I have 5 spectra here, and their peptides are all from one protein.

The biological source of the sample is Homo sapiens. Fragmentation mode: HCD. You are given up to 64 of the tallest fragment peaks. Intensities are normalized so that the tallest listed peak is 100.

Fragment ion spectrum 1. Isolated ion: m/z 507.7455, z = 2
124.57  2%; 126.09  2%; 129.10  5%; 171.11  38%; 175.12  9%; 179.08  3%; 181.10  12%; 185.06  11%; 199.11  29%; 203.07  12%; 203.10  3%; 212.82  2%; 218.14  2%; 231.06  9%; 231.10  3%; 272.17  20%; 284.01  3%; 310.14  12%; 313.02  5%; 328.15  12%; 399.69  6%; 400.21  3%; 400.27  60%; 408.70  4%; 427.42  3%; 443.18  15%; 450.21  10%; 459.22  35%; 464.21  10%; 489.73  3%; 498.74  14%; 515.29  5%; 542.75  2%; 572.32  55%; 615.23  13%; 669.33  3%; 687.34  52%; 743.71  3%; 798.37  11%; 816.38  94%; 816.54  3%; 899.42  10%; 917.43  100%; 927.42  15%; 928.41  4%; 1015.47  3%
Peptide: PTEDGDKPR (99%)
What each peak is:
175.12  y1
272.17  y2
400.27  y3
515.29  y4
572.32  y5
687.34  y6
816.38  y7
408.70  y7^2
917.43  y8
459.22  y8^2
199.11  b2
328.15  b3
443.18  b4
615.23  b6
669.33  y6-H2O
798.37  y7-H2O
399.69  y7-H2O^2
899.42  y8-H2O
450.21  y8-H2O^2
181.10  b2-H2O
310.14  b3-H2O
171.11  a2
498.74  p-H2O^2
203.10  int. TE-CO
231.10  int. TE

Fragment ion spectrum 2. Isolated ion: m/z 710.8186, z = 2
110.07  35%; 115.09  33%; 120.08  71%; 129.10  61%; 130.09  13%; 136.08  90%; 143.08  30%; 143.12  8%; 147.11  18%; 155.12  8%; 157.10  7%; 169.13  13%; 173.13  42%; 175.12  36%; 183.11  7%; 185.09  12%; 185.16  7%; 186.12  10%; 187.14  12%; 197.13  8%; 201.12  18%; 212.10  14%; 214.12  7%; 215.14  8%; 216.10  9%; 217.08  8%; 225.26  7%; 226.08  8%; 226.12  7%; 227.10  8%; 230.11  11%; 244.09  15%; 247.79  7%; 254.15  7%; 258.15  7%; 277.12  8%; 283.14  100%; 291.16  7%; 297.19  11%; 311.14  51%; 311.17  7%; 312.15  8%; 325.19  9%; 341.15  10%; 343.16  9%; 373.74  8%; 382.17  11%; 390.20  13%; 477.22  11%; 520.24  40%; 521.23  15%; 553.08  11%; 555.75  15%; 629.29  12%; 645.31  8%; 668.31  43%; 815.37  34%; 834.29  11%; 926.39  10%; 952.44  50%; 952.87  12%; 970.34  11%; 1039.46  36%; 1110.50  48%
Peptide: YFASHFFMGGEK (99%)
What each peak is:
147.11  y1
390.20  y4
521.23  y5
668.31  y6
815.37  y7
952.44  y8
1039.46  y9
520.24  y9^2
1110.50  y10
555.75  y10^2
629.29  y11^2
311.14  b2
382.17  b3
129.10  y1-H2O
130.09  y1-NH3
258.15  y2-H2O
283.14  a2
226.08  int. GGE-H2O
244.09  int. GGE
110.07  H immonium
120.08  F immonium
136.08  Y immonium

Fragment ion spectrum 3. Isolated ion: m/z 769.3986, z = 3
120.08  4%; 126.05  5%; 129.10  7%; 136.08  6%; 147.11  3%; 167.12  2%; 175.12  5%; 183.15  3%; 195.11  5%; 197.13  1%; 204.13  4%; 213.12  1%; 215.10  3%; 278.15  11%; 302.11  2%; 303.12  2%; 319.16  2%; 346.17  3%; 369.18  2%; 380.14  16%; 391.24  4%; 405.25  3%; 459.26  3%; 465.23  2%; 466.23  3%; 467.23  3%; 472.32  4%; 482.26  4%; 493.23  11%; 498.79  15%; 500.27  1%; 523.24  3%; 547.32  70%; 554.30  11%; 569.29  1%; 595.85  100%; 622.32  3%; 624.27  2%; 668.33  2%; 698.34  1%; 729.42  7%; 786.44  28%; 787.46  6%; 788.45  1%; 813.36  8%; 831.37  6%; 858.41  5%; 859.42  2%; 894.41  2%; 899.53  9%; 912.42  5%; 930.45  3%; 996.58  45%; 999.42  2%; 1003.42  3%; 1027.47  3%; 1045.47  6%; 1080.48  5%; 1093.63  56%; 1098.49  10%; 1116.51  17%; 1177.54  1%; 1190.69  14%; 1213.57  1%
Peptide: EEKLSEDVDAPPPLGGAELALR (99%)
What each peak is:
175.12  y1
472.32  y4
729.42  y7
786.44  y8
899.53  y9
996.58  y10
498.79  y10^2
1093.63  y11
547.32  y11^2
1190.69  y12
595.85  y12^2
500.27  b4
831.37  b7
930.45  b8
1045.47  b9
523.24  b9^2
1116.51  b10
369.18  b3-H2O
482.26  b4-H2O
569.29  b5-H2O
698.34  b6-H2O
813.36  b7-H2O
912.42  b8-H2O
1098.49  b10-H2O
167.12  int. PP-CO
195.11  int. PP
215.10  int. DV
405.25  int. PPPL

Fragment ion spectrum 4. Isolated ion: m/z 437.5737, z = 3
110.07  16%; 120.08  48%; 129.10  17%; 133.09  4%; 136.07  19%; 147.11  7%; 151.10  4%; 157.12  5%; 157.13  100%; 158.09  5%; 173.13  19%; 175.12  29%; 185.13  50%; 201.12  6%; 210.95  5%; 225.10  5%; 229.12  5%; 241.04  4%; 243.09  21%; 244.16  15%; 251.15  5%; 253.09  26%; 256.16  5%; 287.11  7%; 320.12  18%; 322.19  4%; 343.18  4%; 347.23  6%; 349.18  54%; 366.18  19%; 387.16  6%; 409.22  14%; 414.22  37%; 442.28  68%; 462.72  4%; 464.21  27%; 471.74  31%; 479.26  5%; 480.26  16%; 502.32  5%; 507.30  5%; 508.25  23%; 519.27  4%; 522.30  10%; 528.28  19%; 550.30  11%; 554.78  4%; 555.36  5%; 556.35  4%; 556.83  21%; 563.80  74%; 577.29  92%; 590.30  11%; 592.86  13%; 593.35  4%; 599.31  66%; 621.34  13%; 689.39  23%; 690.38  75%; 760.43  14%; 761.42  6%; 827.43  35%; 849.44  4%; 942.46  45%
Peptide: LAAIDHILDSSR (99%)
What each peak is:
175.12  y1
349.18  y3
464.21  y4
577.29  y5
690.38  y6
827.43  y7
414.22  y7^2
942.46  y8
471.74  y8^2
528.28  y9^2
563.80  y10^2
599.31  y11^2
185.13  b2
256.16  b3
621.34  b6
158.09  y1-NH3
462.72  y8-H2O^2
519.27  y9-H2O^2
157.13  a2
201.12  int. ID-CO
225.10  int. DH-CO
229.12  int. ID
251.15  int. HI
253.09  int. DH
366.18  int. IDH
479.26  int. IDHI
110.07  H immonium

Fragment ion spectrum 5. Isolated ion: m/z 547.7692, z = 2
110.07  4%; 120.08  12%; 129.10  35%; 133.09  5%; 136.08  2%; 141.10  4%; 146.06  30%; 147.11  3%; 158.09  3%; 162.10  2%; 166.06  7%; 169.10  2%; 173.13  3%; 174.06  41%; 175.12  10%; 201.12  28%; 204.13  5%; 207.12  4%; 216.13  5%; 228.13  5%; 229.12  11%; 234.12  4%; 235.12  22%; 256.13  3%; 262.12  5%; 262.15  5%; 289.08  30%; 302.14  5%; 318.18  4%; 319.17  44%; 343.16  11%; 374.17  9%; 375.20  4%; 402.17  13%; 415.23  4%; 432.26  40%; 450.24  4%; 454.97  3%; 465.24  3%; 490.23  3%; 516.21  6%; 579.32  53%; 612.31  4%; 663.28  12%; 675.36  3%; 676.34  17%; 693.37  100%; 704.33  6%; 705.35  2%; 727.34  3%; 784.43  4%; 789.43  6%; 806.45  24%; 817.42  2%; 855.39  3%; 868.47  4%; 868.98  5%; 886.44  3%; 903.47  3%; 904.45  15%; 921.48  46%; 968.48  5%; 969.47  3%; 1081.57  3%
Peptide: [+42.0106]-MDLNFLGSR (99%)
What each peak is:
175.12  y1
262.15  y2
319.17  y3
432.26  y4
579.32  y5
693.37  y6
806.45  y7
921.48  y8
174.06  b1
289.08  b2
402.17  b3
516.21  b4
663.28  b5
158.09  y1-NH3
302.14  y3-NH3
415.23  y4-NH3
675.36  y6-H2O
676.34  y6-NH3
789.43  y7-NH3
903.47  y8-H2O
904.45  y8-NH3
146.06  a1
374.17  a3
201.12  int. DL-CO
228.13  int. LN
229.12  int. DL
234.12  int. NF-CO
262.12  int. NF
343.16  int. DLN
375.20  int. LNF
490.23  int. DLNF
120.08  F immonium

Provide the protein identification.
E3 ubiquitin-protein ligase MGRN1 (MGRN1, O60291).

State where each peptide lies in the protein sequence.
YFASHFFMGGEK (32-43), MDLNFLGSR (58-66), PTEDGDKPR (107-115), LAAIDHILDSSR (430-441), EEKLSEDVDAPPPLGGAELALR (467-488).

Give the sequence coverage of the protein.
The peptides cover 64 of the 552 residues, i.e. 12%.